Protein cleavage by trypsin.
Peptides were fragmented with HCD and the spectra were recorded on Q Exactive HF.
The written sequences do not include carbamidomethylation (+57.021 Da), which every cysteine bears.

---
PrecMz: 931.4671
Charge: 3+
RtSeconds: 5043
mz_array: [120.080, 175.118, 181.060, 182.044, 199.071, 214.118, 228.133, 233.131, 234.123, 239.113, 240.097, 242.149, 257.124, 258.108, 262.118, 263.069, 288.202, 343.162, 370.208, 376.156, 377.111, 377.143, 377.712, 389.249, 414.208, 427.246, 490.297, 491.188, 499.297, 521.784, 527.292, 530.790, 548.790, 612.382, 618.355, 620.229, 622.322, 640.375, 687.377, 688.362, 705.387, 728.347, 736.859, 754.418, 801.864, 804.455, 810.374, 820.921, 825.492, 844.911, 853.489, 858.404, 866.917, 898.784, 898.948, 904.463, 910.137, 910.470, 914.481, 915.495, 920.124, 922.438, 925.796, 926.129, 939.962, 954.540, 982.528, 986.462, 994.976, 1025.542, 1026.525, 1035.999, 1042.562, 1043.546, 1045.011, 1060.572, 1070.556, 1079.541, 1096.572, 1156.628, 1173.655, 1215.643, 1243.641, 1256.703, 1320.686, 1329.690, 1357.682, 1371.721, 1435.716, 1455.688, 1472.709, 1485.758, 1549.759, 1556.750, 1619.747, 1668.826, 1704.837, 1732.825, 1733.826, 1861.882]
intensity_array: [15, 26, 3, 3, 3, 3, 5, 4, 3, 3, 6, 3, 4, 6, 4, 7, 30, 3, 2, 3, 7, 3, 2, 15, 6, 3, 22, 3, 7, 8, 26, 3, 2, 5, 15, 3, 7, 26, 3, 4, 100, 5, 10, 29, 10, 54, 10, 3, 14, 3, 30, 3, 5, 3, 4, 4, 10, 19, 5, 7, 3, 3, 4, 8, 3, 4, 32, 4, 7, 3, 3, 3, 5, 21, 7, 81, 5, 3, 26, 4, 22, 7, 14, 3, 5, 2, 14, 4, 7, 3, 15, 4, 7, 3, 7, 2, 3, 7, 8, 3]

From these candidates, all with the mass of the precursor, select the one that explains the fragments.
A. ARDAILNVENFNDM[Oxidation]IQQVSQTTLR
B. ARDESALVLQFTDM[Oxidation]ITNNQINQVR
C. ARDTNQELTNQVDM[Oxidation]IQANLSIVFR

Option A. Matched b and y ions stand at 33 for A, 3 for B and 1 for C.

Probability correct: 0.99
Ion assignments: imm F at 120.080, y1 at 175.118, int. NV at 214.118, int. LN at 228.133, int. NF-CO at 234.123, int. IQ at 242.149, int. QQ at 257.124, int. NF at 262.118, int. DM[Oxidation] at 263.069, y2 at 288.202, int. NVE at 343.162, int. IQQ at 370.208, int. NDM[Oxidation] at 377.111, int. FND at 377.143, b7++ at 377.712, y3 at 389.249, b4 at 414.208, b8++ at 427.246, y4 at 490.297, int. NFND at 491.188, a5 at 499.297, y9-H2O++ at 521.784, b5 at 527.292, y9++ at 530.790, b10++ at 548.790, a6 at 612.382, y5 at 618.355, b11++ at 622.322, b6 at 640.375, y6-H2O at 687.377, y6-NH3 at 688.362, y6 at 705.387, b13-NH3++ at 728.347, b13++ at 736.859, b7 at 754.418, b14-NH3++ at 801.864, y7 at 804.455, b14++ at 810.374, a8 at 825.492, b8 at 853.489, b15-NH3++ at 858.404, b15++ at 866.917, precursor-CH4SO+++ at 910.137, precursor-CH4SO+++ iso1 at 910.470, b16-NH3++ at 922.438, precursor-NH3+++ at 925.796, precursor-NH3+++ iso1 at 926.129, a9 at 954.540, b9 at 982.528, b17-NH3++ at 986.462, b17++ at 994.976, b18-NH3++ at 1035.999, y9-H2O at 1042.562, y9-NH3 at 1043.546, y9 at 1060.572, b10-NH3 at 1079.541, b10 at 1096.572, y10-NH3 at 1156.628, y10 at 1173.655, a11 at 1215.643, b11 at 1243.641, y11 at 1320.686, a12 at 1329.690, b12 at 1357.682, y12-CH4SO at 1371.721, y12 at 1435.716, b13-NH3 at 1455.688, b13 at 1472.709, y13-CH4SO at 1485.758, y13 at 1549.759, b14 at 1619.747, b15-CH4SO at 1668.826, a15 at 1704.837, b15 at 1732.825, b15 iso1 at 1733.826